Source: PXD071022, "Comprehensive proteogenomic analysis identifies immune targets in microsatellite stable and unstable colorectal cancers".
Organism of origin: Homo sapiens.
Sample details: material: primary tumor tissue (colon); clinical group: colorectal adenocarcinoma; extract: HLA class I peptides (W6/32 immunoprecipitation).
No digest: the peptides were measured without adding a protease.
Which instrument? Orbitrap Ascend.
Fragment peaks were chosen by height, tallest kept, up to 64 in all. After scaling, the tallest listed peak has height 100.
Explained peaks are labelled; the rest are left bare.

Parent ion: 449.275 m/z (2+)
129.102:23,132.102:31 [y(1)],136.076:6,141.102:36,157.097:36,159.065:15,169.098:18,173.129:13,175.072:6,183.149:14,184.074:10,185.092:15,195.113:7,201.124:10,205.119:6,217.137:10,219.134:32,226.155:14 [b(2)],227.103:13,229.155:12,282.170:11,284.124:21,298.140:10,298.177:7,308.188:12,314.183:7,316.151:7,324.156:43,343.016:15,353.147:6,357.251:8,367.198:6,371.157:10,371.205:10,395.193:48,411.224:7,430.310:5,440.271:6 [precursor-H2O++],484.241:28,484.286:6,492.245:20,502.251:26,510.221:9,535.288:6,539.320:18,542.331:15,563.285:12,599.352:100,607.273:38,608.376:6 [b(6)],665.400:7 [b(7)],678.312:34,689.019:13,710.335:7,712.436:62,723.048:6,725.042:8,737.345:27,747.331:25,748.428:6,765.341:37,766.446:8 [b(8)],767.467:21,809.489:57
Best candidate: KPAPLTGTL
Probability: 0.90
Calculated monoisotopic mass: 896.5331 Da
Matched intensity: 6%
Bond coverage: 4 of 8
Protein's organism: Homo sapiens
Order taken from the database: K1-P2, A3-T6
Further peaks fit a co-eluting peptide: APPEPADSL, 2+, precursor 448.72. Ions: 169.10 = b(2), 219.13 = y(2), 395.19 = b(4), 492.25 = b(5), 502.25 = y(5), 563.29 = b(6), 678.31 = b(7), 765.34 = b(8)